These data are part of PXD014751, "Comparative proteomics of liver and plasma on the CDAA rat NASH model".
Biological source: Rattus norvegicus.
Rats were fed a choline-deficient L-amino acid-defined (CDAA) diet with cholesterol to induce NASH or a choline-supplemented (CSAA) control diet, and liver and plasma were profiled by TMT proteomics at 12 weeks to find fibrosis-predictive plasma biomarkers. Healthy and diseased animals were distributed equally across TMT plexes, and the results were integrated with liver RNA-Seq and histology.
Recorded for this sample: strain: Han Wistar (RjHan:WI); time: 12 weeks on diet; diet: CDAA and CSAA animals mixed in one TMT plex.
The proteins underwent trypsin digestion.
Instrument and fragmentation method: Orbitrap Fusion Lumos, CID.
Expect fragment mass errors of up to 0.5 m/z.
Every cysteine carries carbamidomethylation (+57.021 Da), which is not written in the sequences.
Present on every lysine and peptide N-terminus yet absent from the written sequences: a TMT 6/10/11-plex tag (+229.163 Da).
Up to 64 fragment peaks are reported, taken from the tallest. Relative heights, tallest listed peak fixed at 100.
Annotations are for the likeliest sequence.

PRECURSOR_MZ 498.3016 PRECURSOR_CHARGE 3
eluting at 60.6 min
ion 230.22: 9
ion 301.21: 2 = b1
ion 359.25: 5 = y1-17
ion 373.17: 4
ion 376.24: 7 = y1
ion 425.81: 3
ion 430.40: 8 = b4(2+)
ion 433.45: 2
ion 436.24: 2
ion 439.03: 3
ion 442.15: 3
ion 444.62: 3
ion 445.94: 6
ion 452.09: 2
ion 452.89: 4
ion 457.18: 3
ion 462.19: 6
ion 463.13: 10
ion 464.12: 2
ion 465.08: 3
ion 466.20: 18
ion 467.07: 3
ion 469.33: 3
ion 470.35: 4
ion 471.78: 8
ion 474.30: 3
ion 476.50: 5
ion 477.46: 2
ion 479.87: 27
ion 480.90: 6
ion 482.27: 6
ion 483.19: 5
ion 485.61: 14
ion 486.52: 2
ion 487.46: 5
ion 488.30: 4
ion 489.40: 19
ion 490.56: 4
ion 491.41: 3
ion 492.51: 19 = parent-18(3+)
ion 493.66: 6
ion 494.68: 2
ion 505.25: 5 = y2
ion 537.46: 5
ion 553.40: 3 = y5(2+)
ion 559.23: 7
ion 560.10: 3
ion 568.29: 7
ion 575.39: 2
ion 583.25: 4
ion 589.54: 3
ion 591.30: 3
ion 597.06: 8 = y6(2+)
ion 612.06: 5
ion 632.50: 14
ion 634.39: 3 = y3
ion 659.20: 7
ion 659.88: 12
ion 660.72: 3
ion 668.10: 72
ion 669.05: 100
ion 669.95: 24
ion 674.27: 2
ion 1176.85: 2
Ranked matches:
1. ASKNEEK (prob. 0.90)
Calculated monoisotopic mass: 1491.8865 Da
Protein match: Calpastatin (Cast, P27321)
Measured neutral mass: 1491.883 Da